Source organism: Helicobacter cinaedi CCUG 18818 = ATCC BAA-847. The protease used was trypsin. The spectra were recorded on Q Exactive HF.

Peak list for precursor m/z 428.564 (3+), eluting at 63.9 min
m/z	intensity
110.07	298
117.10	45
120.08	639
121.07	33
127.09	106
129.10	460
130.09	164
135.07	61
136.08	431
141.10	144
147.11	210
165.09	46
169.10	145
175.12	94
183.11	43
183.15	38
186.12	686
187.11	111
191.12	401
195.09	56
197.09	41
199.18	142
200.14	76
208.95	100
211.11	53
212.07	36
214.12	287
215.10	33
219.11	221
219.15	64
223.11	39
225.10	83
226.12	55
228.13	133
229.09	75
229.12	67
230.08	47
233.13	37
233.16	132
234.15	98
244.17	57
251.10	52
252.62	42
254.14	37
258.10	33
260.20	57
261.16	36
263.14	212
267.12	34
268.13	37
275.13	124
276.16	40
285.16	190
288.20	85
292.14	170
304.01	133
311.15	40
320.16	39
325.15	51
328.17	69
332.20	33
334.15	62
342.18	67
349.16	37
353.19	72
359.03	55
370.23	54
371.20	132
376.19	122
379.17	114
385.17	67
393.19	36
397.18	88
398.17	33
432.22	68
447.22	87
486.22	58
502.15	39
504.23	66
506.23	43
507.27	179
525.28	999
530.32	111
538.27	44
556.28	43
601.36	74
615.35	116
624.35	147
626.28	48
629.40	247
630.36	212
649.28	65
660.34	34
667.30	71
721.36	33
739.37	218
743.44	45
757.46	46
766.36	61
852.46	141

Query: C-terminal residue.
Lysine, written K.

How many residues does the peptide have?
It has 12 residues.

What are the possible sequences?
NVAFIDVPGHSK 0.99

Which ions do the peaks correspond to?
110.07 imm H, 120.08 imm F, 129.10 y1-H2O, 130.09 y1-NH3, 147.11 y1, 186.12 a2, 187.11 int DV-CO, 191.12 int AF-CO, 195.09 int GH, 197.09 b2-NH3, 214.12 b2, 215.10 int DV, 219.11 int AF, 225.10 int HS, 229.12 int ID, 233.16 int FI-CO, 234.15 y2, 254.14 y5-H2O++, 261.16 int FI, 263.14 y5++, 268.13 b3-NH3, 285.16 b3, 292.14 int PGH, 332.20 int AFI, 353.19 y3-H2O, 371.20 y3, 376.19 int FID, 379.17 int PGHS, 432.22 b4, 507.27 y5-H2O, 525.28 y5, 624.35 y6, 660.34 b6, 721.36 y7-H2O, 739.37 y7, 852.46 y8

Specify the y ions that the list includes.
y1, y2, y3, y5, y6, y7 and y8.

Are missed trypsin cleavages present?
Missed cleavages: none.

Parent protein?
Selenocysteine-specific elongation factor (selB, A0AAI8MP16), residues 67 to 78.

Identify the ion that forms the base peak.
At m/z 525.28: y5, corresponding to the last 5 residues (PGHSK), charge 1+.